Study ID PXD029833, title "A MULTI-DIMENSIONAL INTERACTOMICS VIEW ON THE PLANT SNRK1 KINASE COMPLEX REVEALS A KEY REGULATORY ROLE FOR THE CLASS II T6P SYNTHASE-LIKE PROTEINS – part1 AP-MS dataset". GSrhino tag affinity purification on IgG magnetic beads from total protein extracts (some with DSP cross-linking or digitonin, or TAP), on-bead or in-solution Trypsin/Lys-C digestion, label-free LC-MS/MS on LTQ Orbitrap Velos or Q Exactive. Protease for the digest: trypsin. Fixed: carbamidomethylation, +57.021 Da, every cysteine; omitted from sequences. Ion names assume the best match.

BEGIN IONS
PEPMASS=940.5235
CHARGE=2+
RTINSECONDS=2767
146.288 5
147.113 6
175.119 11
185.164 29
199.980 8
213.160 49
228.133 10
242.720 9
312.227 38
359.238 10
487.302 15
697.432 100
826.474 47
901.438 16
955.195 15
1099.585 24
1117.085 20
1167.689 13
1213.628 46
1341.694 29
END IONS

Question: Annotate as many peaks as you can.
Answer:
ion	m/z
y1 +R	175.119
y3 +AL	359.238
y4 +Q	487.302
y6 +PL	697.432
y7 +E	826.474
y9 +CI	1099.585
y10 +N	1213.628
y11 +Q	1341.694
b2 +LV	213.160
b3 +V	312.227
a2	185.164
int. IN	228.133

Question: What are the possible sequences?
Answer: LVVINQNCIEPLQALR (confidence 99%)

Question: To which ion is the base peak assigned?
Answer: That's y6 at m/z 697.432, in other words the last 6 residues (PLQALR), charge 1+.